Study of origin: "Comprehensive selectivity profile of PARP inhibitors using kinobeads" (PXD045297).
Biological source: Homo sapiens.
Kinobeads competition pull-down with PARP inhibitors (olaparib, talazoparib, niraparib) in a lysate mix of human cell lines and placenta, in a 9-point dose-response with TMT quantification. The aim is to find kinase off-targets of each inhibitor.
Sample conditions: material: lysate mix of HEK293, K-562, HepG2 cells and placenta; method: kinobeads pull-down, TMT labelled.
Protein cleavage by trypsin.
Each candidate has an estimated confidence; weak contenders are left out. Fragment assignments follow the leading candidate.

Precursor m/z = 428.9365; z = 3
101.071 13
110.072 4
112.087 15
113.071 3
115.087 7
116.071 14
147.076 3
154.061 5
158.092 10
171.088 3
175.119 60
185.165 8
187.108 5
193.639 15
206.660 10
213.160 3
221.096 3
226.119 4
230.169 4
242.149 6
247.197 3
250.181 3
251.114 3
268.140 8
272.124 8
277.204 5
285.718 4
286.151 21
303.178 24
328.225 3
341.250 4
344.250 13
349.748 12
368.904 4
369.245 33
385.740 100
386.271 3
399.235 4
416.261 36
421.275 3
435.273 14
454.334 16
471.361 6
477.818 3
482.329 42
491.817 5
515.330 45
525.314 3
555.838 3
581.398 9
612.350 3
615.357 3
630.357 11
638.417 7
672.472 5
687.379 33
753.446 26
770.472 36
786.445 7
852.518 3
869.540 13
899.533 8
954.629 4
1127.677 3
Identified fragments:
- b5²⁺, 385.740
- y1, 175.119
- y4, 515.330
- b2-NH3, 482.329
- b5, 770.472
- y3, 416.261
- y6, 687.379
- b5-NH3, 753.446
- y2, 303.178
- y2-NH3, 286.151
- b1²⁺, 193.639
- imm(R-NH3), 112.087
- b6²⁺, 435.273
- b6, 869.540
- imm(Q), 101.071
- y5, 630.357
- y1-NH3, 158.092
- b3-NH3, 581.398
- internal-VGD, 272.124
- internal-LV-CO, 185.165
- y8, 899.533
- y7, 786.445
- b4-NH3, 638.417
- a2, 471.361
- internal-IQ, 242.149
- b7²⁺, 491.817
- y3-NH3, 399.235
- cleaved tag, 230.169
- b6-NH3, 852.518
- b1, 386.271
- y5-H2O, 612.350
- internal-LV, 213.160
- b2²⁺, 250.181
- b4²⁺, 328.225
Sequence: [+229.1629]-RLVGDVIQR (confidence 0.99)
PTMs: a TMT 6/10/11-plex tag on the N-terminus
Formula: C53[13C]4H102N17[15N]O15
Calculated mass: 1283.7877 Da
Mass error: +0.0 ppm
Explained intensity: 76%
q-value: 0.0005
Protein match: Nucleoside diphosphate kinase, mitochondrial (NME4, O00746)
Location: 52-60
Species: Homo sapiens
Precursor neutral mass: 1283.788 Da
Order taken from the database: none